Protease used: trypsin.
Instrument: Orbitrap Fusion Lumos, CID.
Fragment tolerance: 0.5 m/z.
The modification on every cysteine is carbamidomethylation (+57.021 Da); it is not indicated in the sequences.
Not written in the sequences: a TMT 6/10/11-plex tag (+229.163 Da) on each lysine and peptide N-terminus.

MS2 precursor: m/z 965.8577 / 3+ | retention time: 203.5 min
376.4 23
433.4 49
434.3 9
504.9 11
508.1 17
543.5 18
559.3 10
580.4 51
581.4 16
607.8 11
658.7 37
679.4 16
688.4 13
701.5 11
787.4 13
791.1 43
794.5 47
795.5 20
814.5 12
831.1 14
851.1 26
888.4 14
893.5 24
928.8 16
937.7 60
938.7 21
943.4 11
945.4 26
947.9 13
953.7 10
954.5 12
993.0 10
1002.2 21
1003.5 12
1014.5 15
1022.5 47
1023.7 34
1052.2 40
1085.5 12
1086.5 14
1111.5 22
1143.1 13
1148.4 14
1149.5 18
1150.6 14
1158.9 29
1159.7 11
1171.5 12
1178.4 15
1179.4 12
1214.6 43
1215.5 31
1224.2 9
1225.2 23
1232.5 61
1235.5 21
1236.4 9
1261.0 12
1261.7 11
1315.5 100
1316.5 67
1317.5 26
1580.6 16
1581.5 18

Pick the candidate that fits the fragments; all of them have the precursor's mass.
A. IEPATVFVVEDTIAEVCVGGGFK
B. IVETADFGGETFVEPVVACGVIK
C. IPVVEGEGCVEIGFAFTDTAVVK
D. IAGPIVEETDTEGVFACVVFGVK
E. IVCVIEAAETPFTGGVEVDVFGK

Answer: E

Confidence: 99%
Annotation: {"1315.5": "b10", "1316.5": "b10 13C", "1232.5": "b21^2+", "937.7": "b16^2+", "580.4": "y3", "433.4": "y2", "794.5": "y5", "1022.5": "y7", "791.1": "y13^2+", "1214.6": "b9", "1023.7": "y7 13C", "1215.5": "b9 13C", "1158.9": "b20^2+", "893.5": "y6", "376.4": "y1", "1002.2": "b17^2+", "1235.5": "y10", "795.5": "y5 13C", "1149.5": "b20-H2O^2+", "581.4": "y3 13C", "679.4": "y4", "1178.4": "y9", "1014.5": "b7", "831.1": "b13^2+", "888.4": "b15^2+", "1261.0": "b22^2+", "1179.4": "y9 13C", "1085.5": "b8", "814.5": "b5", "701.5": "b4", "943.4": "b6", "993.0": "b17-H2O^2+", "1236.4": "y10 13C", "434.3": "y2 13C"}